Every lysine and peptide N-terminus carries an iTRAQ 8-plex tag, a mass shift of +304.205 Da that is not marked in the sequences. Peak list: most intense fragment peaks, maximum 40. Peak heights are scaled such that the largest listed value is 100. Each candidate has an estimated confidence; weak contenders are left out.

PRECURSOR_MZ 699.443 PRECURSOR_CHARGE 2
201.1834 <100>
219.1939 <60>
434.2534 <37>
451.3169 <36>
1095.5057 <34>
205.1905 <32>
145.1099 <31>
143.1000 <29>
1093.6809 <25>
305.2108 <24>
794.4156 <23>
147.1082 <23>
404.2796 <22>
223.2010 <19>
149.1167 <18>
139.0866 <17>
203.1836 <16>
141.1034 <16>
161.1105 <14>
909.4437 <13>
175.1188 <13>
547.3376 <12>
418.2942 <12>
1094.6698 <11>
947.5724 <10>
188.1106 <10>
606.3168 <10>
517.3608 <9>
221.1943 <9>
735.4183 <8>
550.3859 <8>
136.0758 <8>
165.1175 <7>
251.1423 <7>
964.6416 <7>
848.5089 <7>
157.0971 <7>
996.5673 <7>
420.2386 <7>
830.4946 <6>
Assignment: ELTSLVK (99%)
Mods: only the fixed ones | Chemical formula: C49[13C]14H112N14[15N]2O18 | Monoisotopic mass: 1396.8751 Da | Intensity explained: 20% | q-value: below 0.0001 | From protein: Histone deacetylase complex subunit SAP18 (A0A3Q1G1N6) | Protein positions: 68-74 | Observed mass: 1396.871 Da
Assignments: 305.2108 whole tag; 434.2534 b1; 451.3169 y1; 547.3376 b2; 550.3859 y2; 735.4183 b4; 830.4946 b5-18; 848.5089 b5; 947.5724 b6; 964.6416 y6

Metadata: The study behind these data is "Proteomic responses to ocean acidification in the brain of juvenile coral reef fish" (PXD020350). The analysed material came from Acanthochromis polyacanthus. Recorded for this sample: material: whole brain; time: juvenile, 5 weeks old; extract: protein, tryptic peptides, SCX fractionated; mixed channels: control and elevated CO2 (short-term, long-term, inter-generational) for sensitive and tolerant parental phenotypes. Digestion of the proteins employed trypsin. Analysis was carried out on Q Exactive HF.